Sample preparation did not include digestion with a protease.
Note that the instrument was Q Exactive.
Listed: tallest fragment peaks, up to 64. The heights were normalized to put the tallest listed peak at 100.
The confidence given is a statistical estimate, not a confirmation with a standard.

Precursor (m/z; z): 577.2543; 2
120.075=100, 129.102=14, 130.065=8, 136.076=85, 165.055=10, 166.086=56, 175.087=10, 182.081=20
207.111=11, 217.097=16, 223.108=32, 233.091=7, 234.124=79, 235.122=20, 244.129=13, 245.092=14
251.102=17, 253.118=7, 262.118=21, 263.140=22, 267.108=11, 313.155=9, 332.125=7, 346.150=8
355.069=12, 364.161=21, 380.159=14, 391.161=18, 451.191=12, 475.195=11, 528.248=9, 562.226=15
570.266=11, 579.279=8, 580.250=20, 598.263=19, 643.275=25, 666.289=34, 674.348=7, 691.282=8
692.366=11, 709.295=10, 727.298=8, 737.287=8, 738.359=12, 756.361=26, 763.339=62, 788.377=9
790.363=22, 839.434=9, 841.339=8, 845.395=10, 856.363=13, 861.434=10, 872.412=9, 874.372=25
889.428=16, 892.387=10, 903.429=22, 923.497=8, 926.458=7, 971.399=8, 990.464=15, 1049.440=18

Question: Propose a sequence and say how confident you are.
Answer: NFEPHESFF, probability 99%

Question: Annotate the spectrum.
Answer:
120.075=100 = unassigned, 129.102=14 = unassigned, 130.065=8 = unassigned, 136.076=85 = unassigned, 165.055=10 = unassigned, 166.086=56 = y1, 175.087=10 = unassigned, 182.081=20 = unassigned
207.111=11 = unassigned, 217.097=16 = unassigned, 223.108=32 = unassigned, 233.091=7 = unassigned, 234.124=79 = a2, 235.122=20 = unassigned, 244.129=13 = unassigned, 245.092=14 = b2-NH3
251.102=17 = unassigned, 253.118=7 = unassigned, 262.118=21 = b2, 263.140=22 = unassigned, 267.108=11 = unassigned, 313.155=9 = y2, 332.125=7 = unassigned, 346.150=8 = int EPH-H2O
355.069=12 = unassigned, 364.161=21 = int EPH, 380.159=14 = unassigned, 391.161=18 = b3, 451.191=12 = int PHES, 475.195=11 = unassigned, 528.248=9 = unassigned, 562.226=15 = unassigned
570.266=11 = unassigned, 579.279=8 = unassigned, 580.250=20 = unassigned, 598.263=19 = int PHESF, 643.275=25 = unassigned, 666.289=34 = y5, 674.348=7 = unassigned, 691.282=8 = unassigned
692.366=11 = unassigned, 709.295=10 = unassigned, 727.298=8 = unassigned, 737.287=8 = b6-NH3, 738.359=12 = unassigned, 756.361=26 = unassigned, 763.339=62 = y6, 788.377=9 = unassigned
790.363=22 = unassigned, 839.434=9 = unassigned, 841.339=8 = b7, 845.395=10 = unassigned, 856.363=13 = unassigned, 861.434=10 = unassigned, 872.412=9 = unassigned, 874.372=25 = y7-H2O
889.428=16 = unassigned, 892.387=10 = y7, 903.429=22 = unassigned, 923.497=8 = unassigned, 926.458=7 = unassigned, 971.399=8 = b8-NH3, 990.464=15 = unassigned, 1049.440=18 = unassigned

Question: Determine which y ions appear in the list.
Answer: y1, y2, y5, y6 and y7.